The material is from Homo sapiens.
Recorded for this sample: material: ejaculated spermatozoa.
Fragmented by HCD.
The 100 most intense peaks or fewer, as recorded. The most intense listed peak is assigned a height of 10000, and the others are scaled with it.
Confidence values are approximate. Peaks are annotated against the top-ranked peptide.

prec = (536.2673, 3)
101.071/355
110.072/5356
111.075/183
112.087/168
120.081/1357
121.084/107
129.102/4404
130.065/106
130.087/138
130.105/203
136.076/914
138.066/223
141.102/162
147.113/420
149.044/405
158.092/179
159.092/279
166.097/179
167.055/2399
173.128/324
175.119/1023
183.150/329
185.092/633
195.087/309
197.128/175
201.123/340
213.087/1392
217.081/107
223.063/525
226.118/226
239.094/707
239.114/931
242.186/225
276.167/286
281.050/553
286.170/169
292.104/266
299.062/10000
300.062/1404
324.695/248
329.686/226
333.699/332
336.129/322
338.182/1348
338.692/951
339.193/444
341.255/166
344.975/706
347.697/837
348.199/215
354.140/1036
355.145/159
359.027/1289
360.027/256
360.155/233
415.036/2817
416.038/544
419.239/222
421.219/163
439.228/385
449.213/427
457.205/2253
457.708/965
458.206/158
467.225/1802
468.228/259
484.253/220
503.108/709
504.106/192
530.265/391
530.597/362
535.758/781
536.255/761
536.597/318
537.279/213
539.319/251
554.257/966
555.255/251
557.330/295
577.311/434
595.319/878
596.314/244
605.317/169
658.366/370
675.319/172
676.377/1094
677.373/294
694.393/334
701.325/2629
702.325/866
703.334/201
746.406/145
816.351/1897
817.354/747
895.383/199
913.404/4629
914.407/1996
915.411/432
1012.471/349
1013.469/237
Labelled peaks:
Imm-H: 110.072
y7: 913.404
y5: 701.325
y7^2: 457.205
y7 iso1: 914.407
y6: 816.351
b4: 467.225
int. PD: 213.087
Imm-F: 120.081
y2: 338.182
b6-18: 676.377
b3: 354.140
y1: 175.119
y4: 554.257
y7^2 iso1: 457.708
b6-18^2: 338.692
b2: 239.114
Imm-Y: 136.076
b5: 595.319
y5 iso1: 702.325
b6^2: 347.697
y6 iso1: 817.354
int. PD-28: 185.092
b6-18^2 iso1: 339.193
b5-18: 577.311
y7 iso2: 915.411
b4-18: 449.213
precursor-18^3: 530.265
a4: 439.228
precursor-18^3 iso1: 530.597
y8: 1012.471
b6: 694.393
b3-18: 336.129
b4 iso1: 468.228
y4 iso1: 555.255
y8 iso1: 1013.469
int. PDF: 360.155
int. IK: 242.186
b6^2 iso1: 348.199
y5 iso2: 703.334
Imm-H iso1: 111.075
y1-17: 158.092
int. VP: 197.128
Imm-R-17: 112.087
int. IKV: 341.255
b3 iso1: 355.145
y7^2 iso2: 458.206
int. TD: 217.081
Imm-F iso1: 121.084
Suggested sequence: HTDIKVPDFSEYR
Probability correct: 99%
Modified residues: none | Elemental formula: C72H107N19O23 | Calculated monoisotopic mass: 1605.7787 Da | Precursor mass error: +0.8 ppm | Explained intensity: 54% | Cleavages seen: 10 of 12 | Residues whose order the peaks leave open: H1-T2, S10-E11